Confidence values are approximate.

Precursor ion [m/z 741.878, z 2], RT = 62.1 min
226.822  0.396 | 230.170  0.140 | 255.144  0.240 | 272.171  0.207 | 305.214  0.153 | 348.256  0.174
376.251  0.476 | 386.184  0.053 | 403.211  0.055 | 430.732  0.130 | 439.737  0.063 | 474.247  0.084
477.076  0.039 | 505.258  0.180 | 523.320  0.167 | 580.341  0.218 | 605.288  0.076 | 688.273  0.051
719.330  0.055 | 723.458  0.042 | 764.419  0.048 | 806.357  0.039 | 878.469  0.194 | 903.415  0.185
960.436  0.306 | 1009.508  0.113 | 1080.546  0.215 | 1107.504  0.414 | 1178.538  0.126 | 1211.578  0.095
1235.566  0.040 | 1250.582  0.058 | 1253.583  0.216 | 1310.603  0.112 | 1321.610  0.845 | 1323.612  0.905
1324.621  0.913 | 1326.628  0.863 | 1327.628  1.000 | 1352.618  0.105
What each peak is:
272.171  y2
403.211  y3
474.247  y4
605.288  y5
719.330  y6
806.357  y7
903.415  y8
960.436  y9
1107.504  y10
376.251  b1
523.320  b2
580.341  b3
764.419  b5
878.469  b6
1009.508  b7
1080.546  b8
1211.578  b9
255.144  y2-NH3
386.184  y3-NH3
348.256  a1
305.214  intact tag
Ranking: {"(+304.21)-AFGPSNMAMPR": "near certain"}
Mods: a TMTpro tag on the N-terminus
Formula: C58[13C]7H104N16[15N]2O17S2
Monoisotopic mass: 1481.7444 Da
Matched intensity: 36%
Bond coverage: 9 of 10
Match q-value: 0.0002
Source protein: Uncharacterized protein (Bd1319, Q6MND9)
Residues: 68-78

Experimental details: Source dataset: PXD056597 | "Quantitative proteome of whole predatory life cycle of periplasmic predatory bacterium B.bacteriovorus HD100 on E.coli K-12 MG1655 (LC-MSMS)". The sample was taken from Bdellovibrio bacteriovorus HD100. The peptides result from digestion with trypsin. MS/MS acquired on Orbitrap Fusion Lumos.